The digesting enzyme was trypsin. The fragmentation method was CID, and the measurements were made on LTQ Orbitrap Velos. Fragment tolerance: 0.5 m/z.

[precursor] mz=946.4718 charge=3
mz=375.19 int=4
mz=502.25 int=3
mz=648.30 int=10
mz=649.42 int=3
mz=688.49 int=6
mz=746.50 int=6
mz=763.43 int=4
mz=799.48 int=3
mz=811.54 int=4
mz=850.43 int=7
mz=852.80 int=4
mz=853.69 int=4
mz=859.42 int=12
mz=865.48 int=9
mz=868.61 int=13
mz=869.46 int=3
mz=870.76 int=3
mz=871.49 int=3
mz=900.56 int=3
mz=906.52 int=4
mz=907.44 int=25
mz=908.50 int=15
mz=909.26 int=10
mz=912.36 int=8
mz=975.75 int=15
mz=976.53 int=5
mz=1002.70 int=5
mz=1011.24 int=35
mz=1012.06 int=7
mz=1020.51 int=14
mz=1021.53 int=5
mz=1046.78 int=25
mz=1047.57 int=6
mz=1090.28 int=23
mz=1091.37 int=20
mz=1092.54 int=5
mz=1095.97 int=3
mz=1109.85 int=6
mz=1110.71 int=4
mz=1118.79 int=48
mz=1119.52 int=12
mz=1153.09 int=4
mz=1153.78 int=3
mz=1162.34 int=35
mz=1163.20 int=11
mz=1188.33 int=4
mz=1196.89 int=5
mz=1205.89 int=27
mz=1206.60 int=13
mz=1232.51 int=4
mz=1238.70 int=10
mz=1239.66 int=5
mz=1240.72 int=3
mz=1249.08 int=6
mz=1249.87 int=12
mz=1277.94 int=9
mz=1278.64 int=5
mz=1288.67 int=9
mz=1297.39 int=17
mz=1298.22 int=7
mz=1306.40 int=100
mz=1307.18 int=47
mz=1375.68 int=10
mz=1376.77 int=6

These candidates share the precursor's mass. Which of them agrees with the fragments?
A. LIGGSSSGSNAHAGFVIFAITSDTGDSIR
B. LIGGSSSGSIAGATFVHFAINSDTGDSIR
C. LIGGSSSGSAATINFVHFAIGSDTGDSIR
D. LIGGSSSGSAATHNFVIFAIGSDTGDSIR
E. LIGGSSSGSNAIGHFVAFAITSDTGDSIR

Which one? C, LIGGSSSGSAATINFVHFAIGSDTGDSIR. Count of matched b and y ions: 16 for A, 16 for B, 26 for C, 24 for D and 17 for E.

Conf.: near certain, 99%
Annotation: 375.19 is y3; 648.30 is y6; 763.43 is y7; 850.43 is y8; 907.44 is y9; 1020.51 is y10; 1238.70 is y12; 1375.68 is y13; 688.49 is y13²⁺; 811.54 is y15²⁺; 868.61 is y16²⁺; 975.75 is y18²⁺; 1011.24 is y19²⁺; 1046.78 is y20²⁺; 1090.28 is y21²⁺; 1118.79 is y22²⁺; 1162.34 is y23²⁺; 1205.89 is y24²⁺; 1249.08 is y25²⁺; 1277.94 is y26²⁺; 1306.40 is y27²⁺; 859.42 is y16-H2O²⁺; 1153.09 is y23-H2O²⁺; 799.48 is b10-H2O; 900.56 is b19-H2O²⁺; 649.42 is y6 iso1; 908.50 is y9 iso1; 1021.53 is y10 iso1; 1239.66 is y12 iso1; 1376.77 is y13 iso1